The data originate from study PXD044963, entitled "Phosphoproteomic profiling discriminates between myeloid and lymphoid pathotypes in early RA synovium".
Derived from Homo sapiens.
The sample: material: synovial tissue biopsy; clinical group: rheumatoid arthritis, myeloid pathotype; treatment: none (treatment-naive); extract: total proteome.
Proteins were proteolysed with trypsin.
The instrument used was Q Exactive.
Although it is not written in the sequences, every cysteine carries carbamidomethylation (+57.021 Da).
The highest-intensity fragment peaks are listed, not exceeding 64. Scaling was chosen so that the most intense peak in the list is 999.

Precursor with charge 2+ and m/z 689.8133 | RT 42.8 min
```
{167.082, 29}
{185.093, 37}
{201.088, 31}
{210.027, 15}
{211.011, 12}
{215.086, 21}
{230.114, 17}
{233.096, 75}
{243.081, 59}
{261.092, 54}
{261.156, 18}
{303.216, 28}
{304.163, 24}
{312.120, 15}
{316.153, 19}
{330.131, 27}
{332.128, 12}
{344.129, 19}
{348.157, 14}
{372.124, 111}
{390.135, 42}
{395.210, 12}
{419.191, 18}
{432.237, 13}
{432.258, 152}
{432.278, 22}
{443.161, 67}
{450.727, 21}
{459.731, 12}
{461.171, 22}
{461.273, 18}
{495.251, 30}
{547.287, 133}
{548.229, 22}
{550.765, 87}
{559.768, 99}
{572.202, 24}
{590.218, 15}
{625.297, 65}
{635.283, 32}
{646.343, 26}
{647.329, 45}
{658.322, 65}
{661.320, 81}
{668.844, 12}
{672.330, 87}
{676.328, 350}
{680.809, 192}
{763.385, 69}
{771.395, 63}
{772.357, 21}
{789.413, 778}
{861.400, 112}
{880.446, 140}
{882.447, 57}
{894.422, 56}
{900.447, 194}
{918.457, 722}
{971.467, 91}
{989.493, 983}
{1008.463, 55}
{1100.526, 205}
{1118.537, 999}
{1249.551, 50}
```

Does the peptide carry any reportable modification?
No modification to report.

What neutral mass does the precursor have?
The value is 1377.612 Da, the product of (m/z − 1.00728) and 2.

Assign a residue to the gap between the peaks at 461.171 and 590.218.
Observed 129.047, residue mass 129.043, matched to glutamate (E).

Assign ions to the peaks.
y2 = 303.216 | y3 = 432.258 | y4 = 547.287 | y5 = 676.328 | y6 = 789.413 | y6++ = 395.210 | y7 = 918.457 | y7++ = 459.731 | y8 = 989.493 | y8++ = 495.251 | y9 = 1118.537 | y9++ = 559.768 | y10++ = 625.297 | b2 = 261.092 | b3 = 390.135 | b4 = 461.171 | b5 = 590.218 | y5-H2O = 658.322 | y7-H2O = 900.447 | y7-H2O++ = 450.727 | y9-H2O = 1100.526 | y9-H2O++ = 550.765 | b2-H2O = 243.081 | b3-H2O = 372.124 | b4-H2O = 443.161 | b5-H2O = 572.202 | a2 = 233.096 | precursor-H2O++ = 680.809 | internal EA = 201.088 | internal EAE-H2O = 312.120 | internal EAE = 330.131 | internal MEA = 332.128

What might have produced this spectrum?
EMEAELEDERK
Match confidence: very high

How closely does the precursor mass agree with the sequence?
Calculated m/z: 689.8114; error: +2.8 ppm.

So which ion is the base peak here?
m/z 1118.537: y9, the last 9 residues (EAELEDERK), charge 1+.

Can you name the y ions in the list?
y2, y3, y4, y5, y6, y7, y8, y9 and y10.

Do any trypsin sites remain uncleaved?
1 left uncut: after R10.